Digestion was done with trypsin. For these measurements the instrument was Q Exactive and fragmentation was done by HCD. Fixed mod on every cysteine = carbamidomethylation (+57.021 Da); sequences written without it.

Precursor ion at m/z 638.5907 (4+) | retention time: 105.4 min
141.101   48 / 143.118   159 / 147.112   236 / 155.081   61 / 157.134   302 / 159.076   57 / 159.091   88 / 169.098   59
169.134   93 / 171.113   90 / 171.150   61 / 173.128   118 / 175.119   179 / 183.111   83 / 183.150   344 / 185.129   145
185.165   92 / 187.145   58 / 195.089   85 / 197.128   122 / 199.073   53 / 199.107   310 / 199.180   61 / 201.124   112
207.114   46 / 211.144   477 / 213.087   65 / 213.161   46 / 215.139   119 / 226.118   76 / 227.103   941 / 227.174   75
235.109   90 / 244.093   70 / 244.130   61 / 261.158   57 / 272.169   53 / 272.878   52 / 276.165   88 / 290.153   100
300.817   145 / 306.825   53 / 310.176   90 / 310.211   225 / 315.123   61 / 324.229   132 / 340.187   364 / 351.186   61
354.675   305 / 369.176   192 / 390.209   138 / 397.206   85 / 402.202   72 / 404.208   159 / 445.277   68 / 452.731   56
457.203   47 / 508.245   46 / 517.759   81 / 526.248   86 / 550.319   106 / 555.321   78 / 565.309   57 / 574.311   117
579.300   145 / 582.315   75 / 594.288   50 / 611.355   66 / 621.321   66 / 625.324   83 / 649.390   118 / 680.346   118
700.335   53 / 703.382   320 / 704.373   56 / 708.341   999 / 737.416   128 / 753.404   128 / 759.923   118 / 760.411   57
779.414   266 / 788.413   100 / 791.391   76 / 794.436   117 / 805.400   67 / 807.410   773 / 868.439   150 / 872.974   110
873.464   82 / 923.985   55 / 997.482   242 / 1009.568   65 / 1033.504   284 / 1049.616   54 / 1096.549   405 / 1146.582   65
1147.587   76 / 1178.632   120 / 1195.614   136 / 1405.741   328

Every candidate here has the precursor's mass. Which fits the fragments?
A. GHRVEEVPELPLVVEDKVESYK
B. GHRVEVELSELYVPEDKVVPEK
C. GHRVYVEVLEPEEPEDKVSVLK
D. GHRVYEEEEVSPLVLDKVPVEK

A: GHRVEEVPELPLVVEDKVESYK.

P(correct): 99%
Annotated peaks: 147.112 y1, 169.134 internal VP-CO, 183.150 internal LP-CO, 185.165 internal LV-CO, 195.089 b2, 197.128 internal VP, 199.107 y3^2, 211.144 internal LP, 213.161 internal LV, 227.103 internal PE, 244.130 internal DK, 290.153 b5^2, 310.176 y2, 310.211 internal PLV, 324.229 internal LPL, 340.187 internal PEL, 351.186 b3, 354.675 b6^2, 397.206 y3, 404.208 b7^2, 452.731 b8^2, 508.245 y4-H2O, 526.248 y4, 550.319 internal PELPL, 579.300 b5, 582.315 y15^3, 625.324 y5, 649.390 internal PELPLV, 680.346 a6, 703.382 y12^2, 708.341 b6, 753.404 y6, 759.923 y13^2, 779.414 a7, 807.410 b7, 868.439 y7, 872.974 y15^2, 997.482 y8, 1033.504 b9, 1096.549 y9, 1146.582 b10, 1147.587 b10+i, 1195.614 y10, 1405.741 y12